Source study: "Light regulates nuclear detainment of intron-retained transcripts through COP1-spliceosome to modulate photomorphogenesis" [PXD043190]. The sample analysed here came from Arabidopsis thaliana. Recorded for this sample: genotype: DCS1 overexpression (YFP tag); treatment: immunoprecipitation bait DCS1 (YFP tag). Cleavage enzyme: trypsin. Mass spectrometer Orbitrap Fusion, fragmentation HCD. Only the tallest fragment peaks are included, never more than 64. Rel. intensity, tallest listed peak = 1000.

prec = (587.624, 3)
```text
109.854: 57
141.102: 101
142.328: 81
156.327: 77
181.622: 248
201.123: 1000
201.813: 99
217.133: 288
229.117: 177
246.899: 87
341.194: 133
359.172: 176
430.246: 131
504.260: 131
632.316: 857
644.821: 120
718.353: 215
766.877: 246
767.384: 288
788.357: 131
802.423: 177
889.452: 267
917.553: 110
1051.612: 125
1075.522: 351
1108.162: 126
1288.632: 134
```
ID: DLPFGGVGESGIGAYHGK (confidence 0.50); else DLPFGGVGESGLGAYHGK (confidence 0.50)
I/L variants: identical fragment masses.
Peak identities for the first candidate:
| m/z | ion |
|---|---|
| 341.194 | y3+ |
| 504.260 | y4+ |
| 632.316 | y6+ |
| 802.423 | y8+ |
| 889.452 | y9+ |
| 1075.522 | y11+ |
| 1288.632 | y14+ |
| 644.821 | y14++ |
| 718.353 | y15++ |
| 766.877 | y16++ |
| 229.117 | b2+ |
| 201.123 | a2+ |
| 359.172 | int(PFGG) |
| 767.384 | y16++ M+1 |